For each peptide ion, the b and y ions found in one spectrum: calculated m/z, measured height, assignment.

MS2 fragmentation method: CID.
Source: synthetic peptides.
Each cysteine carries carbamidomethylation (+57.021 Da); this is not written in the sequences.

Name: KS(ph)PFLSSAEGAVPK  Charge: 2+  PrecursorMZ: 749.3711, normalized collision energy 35
peak 244.166 46 = y2
peak 296.101 20 = b2
peak 343.234 11 = y3
peak 414.271 4 = y4
peak 423.222 1 = y9²⁺
peak 471.293 20 = y5
peak 479.764 2 = y10²⁺
peak 514.228 6 = b9²⁺
peak 540.222 7 = b4
peak 542.739 2 = b10²⁺
peak 578.258 4 = b11²⁺
peak 600.335 12 = y6
peak 601.824 10 = y12²⁺
peak 627.792 40 = b12²⁺
peak 653.306 9 = b5
peak 671.372 13 = y7
peak 676.318 11 = b13²⁺
peak 685.324 51 = y13²⁺
peak 740.338 63 = b6
peak 758.404 14 = y8
peak 827.370 4 = b7
peak 845.436 65 = y9
peak 898.407 3 = b8
peak 958.520 25 = y10
peak 1027.450 10 = b9
peak 1084.471 2 = b10
peak 1105.589 4 = y11
peak 1155.508 16 = b11
peak 1202.642 100 = y12
peak 1254.577 96 = b12
peak 1351.629 5 = b13
peak 1369.640 7 = y13

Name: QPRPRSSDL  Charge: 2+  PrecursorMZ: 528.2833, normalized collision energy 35
peak 318.190 3 = b5²⁺
peak 361.706 1 = b6²⁺
peak 405.222 8 = b7²⁺
peak 415.728 9 = y7²⁺
peak 462.736 100 = b8²⁺
peak 464.254 5 = y8²⁺
peak 479.272 1 = b4
peak 674.347 4 = y6
peak 830.448 1 = y7

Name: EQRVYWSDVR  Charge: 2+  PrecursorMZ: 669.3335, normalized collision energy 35
peak 274.187 70 = y2
peak 414.210 1 = b3
peak 476.246 1 = y4
peak 604.812 46 = y9²⁺
peak 662.326 2 = y5
peak 825.389 3 = y6
peak 924.457 2 = y7
peak 1064.480 100 = b8
peak 1163.548 2 = b9